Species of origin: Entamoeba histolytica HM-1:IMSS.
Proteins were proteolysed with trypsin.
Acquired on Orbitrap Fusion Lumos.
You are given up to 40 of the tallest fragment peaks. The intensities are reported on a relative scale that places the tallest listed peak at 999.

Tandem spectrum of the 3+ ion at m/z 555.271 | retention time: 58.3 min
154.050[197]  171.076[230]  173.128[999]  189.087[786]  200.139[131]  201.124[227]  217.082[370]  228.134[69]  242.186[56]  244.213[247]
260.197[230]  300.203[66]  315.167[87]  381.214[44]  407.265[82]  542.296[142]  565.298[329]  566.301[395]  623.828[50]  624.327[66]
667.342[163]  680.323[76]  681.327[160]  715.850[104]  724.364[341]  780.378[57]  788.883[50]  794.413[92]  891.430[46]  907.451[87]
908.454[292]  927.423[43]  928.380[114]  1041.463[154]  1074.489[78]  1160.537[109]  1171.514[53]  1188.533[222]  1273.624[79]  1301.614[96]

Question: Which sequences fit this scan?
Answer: SENSYYRDELFLK
P(correct): 99%

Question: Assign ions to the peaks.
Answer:
a(2)+: 189.087
b(2)+: 217.082
y(2)-H2O+: 242.186
y(2)+: 260.197
y(3)+: 407.265
y(8)++: 542.296
y(9)++: 623.828
y(9)++ isotope: 624.327
y(10)++: 667.342
y(11)-NH3++: 715.850
y(11)++: 724.364
y(12)-NH3++: 780.378
y(12)++: 788.883
Probable second peptide in the scan: SLNIDPSSFK (2+, m/z 554.29): b(2)+ 201.124, b(3)+ 315.167, y(3)+ 381.214, y(5)+ 565.298, y(6)+ 680.323, y(8)+ 907.451